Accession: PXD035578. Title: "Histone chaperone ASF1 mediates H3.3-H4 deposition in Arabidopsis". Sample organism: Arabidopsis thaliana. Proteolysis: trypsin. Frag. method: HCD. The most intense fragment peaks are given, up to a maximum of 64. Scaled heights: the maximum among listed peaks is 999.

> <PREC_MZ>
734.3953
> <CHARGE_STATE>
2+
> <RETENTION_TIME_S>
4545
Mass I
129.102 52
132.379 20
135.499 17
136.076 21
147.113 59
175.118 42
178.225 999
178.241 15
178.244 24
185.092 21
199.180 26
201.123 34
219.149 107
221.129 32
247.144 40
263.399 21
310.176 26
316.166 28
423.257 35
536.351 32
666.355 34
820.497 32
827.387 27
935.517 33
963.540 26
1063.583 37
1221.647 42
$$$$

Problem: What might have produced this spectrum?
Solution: VFSAGADGQVILYK
Assignment confidence: high

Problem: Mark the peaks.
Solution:
* 147.113 = y1
* 310.176 = y2
* 423.257 = y3
* 536.351 = y4
* 820.497 = y7
* 935.517 = y8
* 1063.583 = y10
* 1221.647 = y12
* 247.144 = b2
* 129.102 = y1-H2O
* 316.166 = b3-H2O
* 219.149 = a2
* 136.076 = immonium Y

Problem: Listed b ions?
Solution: b2.

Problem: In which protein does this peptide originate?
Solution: WD repeat-containing protein PCN (PCN, Q8RXU6), residues 304 to 317 (not unique: other genes encoding it, 8).

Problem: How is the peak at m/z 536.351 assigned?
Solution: At m/z 536.351: y4, corresponding to the last 4 residues (ILYK), charge 1+.